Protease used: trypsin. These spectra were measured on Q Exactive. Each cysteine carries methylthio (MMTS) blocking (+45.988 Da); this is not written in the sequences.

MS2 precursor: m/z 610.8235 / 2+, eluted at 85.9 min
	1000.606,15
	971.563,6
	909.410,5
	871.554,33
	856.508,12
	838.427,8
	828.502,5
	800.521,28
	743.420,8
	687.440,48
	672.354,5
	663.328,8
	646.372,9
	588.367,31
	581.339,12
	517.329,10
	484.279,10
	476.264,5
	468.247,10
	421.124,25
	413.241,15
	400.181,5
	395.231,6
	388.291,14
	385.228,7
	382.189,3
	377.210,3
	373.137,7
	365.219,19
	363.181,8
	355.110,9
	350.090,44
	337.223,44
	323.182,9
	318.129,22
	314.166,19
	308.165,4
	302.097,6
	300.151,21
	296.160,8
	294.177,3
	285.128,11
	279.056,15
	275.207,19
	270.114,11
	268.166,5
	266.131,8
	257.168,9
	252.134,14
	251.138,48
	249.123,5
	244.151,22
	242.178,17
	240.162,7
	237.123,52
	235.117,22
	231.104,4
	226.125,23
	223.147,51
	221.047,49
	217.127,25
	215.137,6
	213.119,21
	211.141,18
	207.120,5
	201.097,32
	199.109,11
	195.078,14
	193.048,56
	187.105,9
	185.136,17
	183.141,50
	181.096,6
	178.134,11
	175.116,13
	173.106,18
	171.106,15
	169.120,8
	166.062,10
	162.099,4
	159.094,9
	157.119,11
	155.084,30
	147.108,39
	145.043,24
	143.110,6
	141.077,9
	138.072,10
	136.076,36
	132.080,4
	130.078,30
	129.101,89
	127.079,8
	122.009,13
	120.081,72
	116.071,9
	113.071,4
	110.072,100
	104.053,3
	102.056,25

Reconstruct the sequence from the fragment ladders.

The precursor ion (m/z 610.8235, charge 2+) has a neutral mass of 1219.632 Da.

y ladder from the C-terminus, baseline water + proton = 19.018:
y2 275.207: +256.189 = perhaps K + K
y3 388.291: +113.084 = L/I
y4 517.329: +129.038 = E
y5 588.367: +71.038 = A
y6 687.440: +99.073 = V
y7 800.521: +113.081 = L/I
y8 871.554: +71.033 = A
y9 1000.606: +129.052 = E
Last y -> MH+ (whole peptide): 220.03 = a mass that would fit A + C(+45.99)

b series read N-terminus first; origin at a proton (1.007):
b? 350.090: +349.083 = an open gap
b? 421.124: +71.034 = A

These steps get as far as <gap 220.03>EALVAEL<gap 256.189>, leaving the gaps open. Each L may be isoleucine.

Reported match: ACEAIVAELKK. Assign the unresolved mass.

220.03: AC(mmts), 220.034 by calculation
256.189: KK, 256.190 by calculation
The whole peptide comes to 1219.630 Da, against 1219.632 measured.

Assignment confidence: 0.99
Peak identities: 102.056 -> imm E | 129.101 -> y1-H2O | 193.048 -> a2 | 275.207 -> y2 | 350.090 -> b3 | 388.291 -> y3 | 421.124 -> b4 | 517.329 -> y4 | 588.367 -> y5 | 687.440 -> y6 | 800.521 -> y7 | 871.554 -> y8 | 1000.606 -> y9